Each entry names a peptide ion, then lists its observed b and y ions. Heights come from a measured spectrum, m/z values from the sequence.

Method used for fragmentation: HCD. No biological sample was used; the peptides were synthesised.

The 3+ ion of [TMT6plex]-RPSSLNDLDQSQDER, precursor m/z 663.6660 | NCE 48
175.12 -> I=679 "y1"
193.64 -> I=30 "b1++"
242.17 -> I=30 "b2++"
285.68 -> I=40 "b3++"
304.16 -> I=999 "y2"
329.20 -> I=120 "b4++"
385.74 -> I=50 "b5++"
386.27 -> I=150 "b1"
419.19 -> I=70 "y3"
442.76 -> I=200 "b6++"
500.27 -> I=759 "b7++"
547.25 -> I=40 "y4"
556.82 -> I=30 "b8++"
614.33 -> I=170 "b9++"
634.28 -> I=120 "y5"
657.39 -> I=50 "b4"
678.36 -> I=10 "b10++"
762.34 -> I=120 "y6"
770.47 -> I=50 "b5"
843.42 -> I=30 "b13++"
877.36 -> I=60 "y7"
884.52 -> I=40 "b6"
990.45 -> I=40 "y8"
999.54 -> I=80 "b7"
1227.65 -> I=10 "b9"

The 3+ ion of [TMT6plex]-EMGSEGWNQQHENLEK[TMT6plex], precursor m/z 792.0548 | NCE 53
359.21 -> I=999 "b1"
376.28 -> I=470 "y1"
490.25 -> I=450 "b2"
505.32 -> I=240 "y2"
547.27 -> I=569 "b3"
618.40 -> I=110 "y3"
634.31 -> I=529 "b4"
732.45 -> I=70 "y4"
763.35 -> I=490 "b5"
820.37 -> I=699 "b6"
861.49 -> I=50 "y5"
1006.45 -> I=50 "b7"
1120.49 -> I=70 "b8"

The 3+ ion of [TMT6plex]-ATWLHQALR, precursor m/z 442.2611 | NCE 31
175.12 -> I=220 "y1"
288.20 -> I=60 "y2"
301.21 -> I=80 "b1"
312.68 -> I=549 "y5++"
359.24 -> I=380 "y3"
369.22 -> I=60 "y6++"
402.26 -> I=400 "b2"
419.74 -> I=150 "b5++"
462.26 -> I=10 "y7++"
483.77 -> I=160 "b6++"
487.30 -> I=999 "y4"
519.29 -> I=100 "b7++"
575.83 -> I=20 "b8++"
588.33 -> I=909 "b3"
624.36 -> I=699 "y5"
701.42 -> I=739 "b4"
737.44 -> I=80 "y6"
838.48 -> I=20 "b5"
923.52 -> I=20 "y7"

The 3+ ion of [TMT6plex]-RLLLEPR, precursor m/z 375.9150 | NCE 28
175.12 -> I=120 "y1"
193.64 -> I=100 "b1++"
250.18 -> I=30 "b2++"
257.65 -> I=10 "y4++"
272.17 -> I=999 "y2"
306.72 -> I=60 "b3++"
363.27 -> I=120 "b4++"
401.21 -> I=30 "y3"
427.79 -> I=599 "b5++"
476.31 -> I=10 "b6++"
514.30 -> I=50 "y4"
627.38 -> I=10 "y5"

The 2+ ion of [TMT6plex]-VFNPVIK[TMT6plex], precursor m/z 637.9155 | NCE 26
329.24 -> I=999 "b1"
343.24 -> I=40 "y4++"
376.28 -> I=599 "y1"
476.31 -> I=410 "b2"
489.36 -> I=290 "y2"
588.43 -> I=40 "y3"
590.35 -> I=769 "b3"
685.48 -> I=699 "y4"
786.47 -> I=140 "b5"
799.52 -> I=260 "y5"
899.56 -> I=140 "b6"
946.59 -> I=270 "y6"

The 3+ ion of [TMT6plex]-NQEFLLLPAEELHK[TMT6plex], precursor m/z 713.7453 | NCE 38
257.17 -> I=509 "y2++"
313.71 -> I=130 "y3++"
344.21 -> I=70 "b1"
376.28 -> I=899 "y1"
378.23 -> I=60 "y4++"
442.76 -> I=110 "y5++"
472.27 -> I=100 "b2"
478.27 -> I=100 "y6++"
513.33 -> I=999 "y2"
526.80 -> I=609 "y7++"
583.34 -> I=70 "y8++"
601.31 -> I=420 "b3"
626.42 -> I=260 "y3"
748.38 -> I=639 "b4"
755.46 -> I=130 "y4"
834.48 -> I=30 "y12++"
861.47 -> I=779 "b5"
884.50 -> I=90 "y5"
955.54 -> I=80 "y6"
974.55 -> I=579 "b6"
1052.59 -> I=440 "y7"
1087.63 -> I=220 "b7"
1165.68 -> I=30 "y8"